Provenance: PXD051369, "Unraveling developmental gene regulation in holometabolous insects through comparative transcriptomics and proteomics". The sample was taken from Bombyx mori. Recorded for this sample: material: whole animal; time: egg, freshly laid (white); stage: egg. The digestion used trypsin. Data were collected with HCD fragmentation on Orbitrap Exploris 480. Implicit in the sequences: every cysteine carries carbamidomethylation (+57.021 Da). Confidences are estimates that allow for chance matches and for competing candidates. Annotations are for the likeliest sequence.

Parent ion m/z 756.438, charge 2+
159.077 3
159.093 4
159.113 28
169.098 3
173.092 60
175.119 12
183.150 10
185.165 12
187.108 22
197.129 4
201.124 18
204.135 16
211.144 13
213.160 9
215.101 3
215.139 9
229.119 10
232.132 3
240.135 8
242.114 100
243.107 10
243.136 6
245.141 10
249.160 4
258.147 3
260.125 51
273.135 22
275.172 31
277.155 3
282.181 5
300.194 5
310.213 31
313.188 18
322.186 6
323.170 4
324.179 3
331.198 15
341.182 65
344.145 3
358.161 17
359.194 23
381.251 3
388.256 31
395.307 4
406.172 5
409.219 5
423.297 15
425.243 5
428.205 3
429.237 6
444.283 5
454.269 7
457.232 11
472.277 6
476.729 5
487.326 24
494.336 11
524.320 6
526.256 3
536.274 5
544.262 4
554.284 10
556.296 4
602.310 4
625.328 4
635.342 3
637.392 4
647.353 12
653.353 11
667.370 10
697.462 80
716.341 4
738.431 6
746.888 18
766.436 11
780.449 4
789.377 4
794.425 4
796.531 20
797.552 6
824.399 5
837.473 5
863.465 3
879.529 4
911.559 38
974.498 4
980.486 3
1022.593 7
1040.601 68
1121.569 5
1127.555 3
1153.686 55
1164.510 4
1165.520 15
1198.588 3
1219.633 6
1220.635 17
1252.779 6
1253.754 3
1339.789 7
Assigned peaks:
ion	m/z
y2 +GK	204.14
y3 +A	275.17
y4 +I	388.26
y5 +V	487.33
y7 +PI	697.46
y8 +V	796.53
y9 +D	911.56
y10 +E	1040.60
y11 +I	1153.69
y13 +SV	1339.79
b2 +TA	173.09
b3 +S	260.13
b4 +V	359.19
b5 +I	472.28
b7 +ED	716.34
y2-NH3	187.11
y3-NH3	258.15
y10-H2O	1022.59
b3-H2O	242.11
b4-H2O	341.18
b5-H2O	454.27
a3	232.13
a4	331.20
a5	444.28
internal AS	159.08
internal PI-CO	183.15
internal VI-CO	185.17
internal VP	197.13
internal PI	211.14
internal VI	213.16
internal DV	215.10
internal IE-CO	215.14
internal IE	243.14
internal SVI-H2O	282.18
internal SVI	300.19
internal VPI	310.21
internal EDV	344.15
internal IED	358.16
internal PIVI	423.30
internal DVPI	425.24
internal SVIE	429.24
internal VIED	457.23
internal PIVIA	494.34
Peptide: TASVIEDVPIVIAGK [almost certain, 99%]
Modifications: none; Formula: C68H118N16O22; Theoretical neutral mass: 1510.8607 Da; Explained intensity: 69%; Bonds covered: 11 of 14; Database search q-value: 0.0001; From protein: Multifunctional fusion protein (101741966, A0A8R1WLM8); Protein positions: 57-71; Protein's organism: Bombyx mori; Neutral mass: 1510.861 Da; Order taken from the database: T1-A2, P9-I10, G14-K15